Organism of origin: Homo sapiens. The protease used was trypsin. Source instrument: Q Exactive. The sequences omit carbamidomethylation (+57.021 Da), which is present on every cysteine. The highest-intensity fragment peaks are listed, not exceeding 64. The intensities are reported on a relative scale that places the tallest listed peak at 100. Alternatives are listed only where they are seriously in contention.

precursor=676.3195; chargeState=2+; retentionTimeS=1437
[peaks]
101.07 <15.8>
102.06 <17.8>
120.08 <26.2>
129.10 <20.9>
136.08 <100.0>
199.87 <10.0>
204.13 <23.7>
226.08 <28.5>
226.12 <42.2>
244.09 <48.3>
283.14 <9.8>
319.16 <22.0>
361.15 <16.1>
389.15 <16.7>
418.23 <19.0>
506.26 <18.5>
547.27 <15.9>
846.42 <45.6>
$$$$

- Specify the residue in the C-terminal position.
  Lysine, K.

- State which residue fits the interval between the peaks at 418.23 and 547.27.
  The gap is 129.04, which matches glutamate (E), residue mass 129.04.

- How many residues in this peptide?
  12 amino acid residues.

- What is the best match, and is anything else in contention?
  ENYVADIEVDGK
P(correct): 0.99
Also possible: n/a

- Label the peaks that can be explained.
  a1 102.06, y1-H2O 129.10, imm. Y 136.08, y2 204.13, b2-H2O 226.08, b2 244.09, y3 319.16, b3-H2O 389.15, y4 418.23, y5 547.27, y8 846.42

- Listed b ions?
  b2.

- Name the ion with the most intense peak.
  m/z 136.08, ion imm. Y, the immonium ion of tyrosine.

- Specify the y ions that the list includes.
  y2, y3, y4, y5 and y8.